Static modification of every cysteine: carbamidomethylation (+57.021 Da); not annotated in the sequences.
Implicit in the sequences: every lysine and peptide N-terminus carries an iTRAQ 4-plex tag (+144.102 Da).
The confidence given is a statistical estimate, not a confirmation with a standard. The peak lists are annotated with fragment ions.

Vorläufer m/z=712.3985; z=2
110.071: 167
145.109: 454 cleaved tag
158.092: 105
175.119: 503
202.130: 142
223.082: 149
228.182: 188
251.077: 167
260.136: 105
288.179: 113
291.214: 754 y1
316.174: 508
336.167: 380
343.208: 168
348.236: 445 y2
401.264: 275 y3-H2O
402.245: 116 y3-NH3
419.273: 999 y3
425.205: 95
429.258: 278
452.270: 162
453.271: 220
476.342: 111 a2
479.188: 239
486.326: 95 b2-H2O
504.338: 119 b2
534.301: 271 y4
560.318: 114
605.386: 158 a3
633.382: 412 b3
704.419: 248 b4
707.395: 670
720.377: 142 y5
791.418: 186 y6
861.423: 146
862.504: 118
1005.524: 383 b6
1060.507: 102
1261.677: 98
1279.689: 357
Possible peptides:
1. SKEAWDAGK, firm
Modified residues: only the fixed ones
Monoisotopic mass: 1422.7832 Da
Error: -0.6 ppm
Cleavages seen: 7 of 8
Protein match: Acetyl-CoA acetyltransferase, mitochondrial (Acat1, Q8QZT1)
Protein positions: 219-227
Taxon: Mus musculus
Measured neutral mass: 1422.782 Da
Order not fixed by the main ion series: S1-K2

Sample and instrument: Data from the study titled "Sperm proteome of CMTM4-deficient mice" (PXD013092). Derived from Mus musculus. Conditions of this sample: material: sperm; itraq mix: Cmtm4 knockout and wild type. Protease for the digest: trypsin. Run on Q Exactive.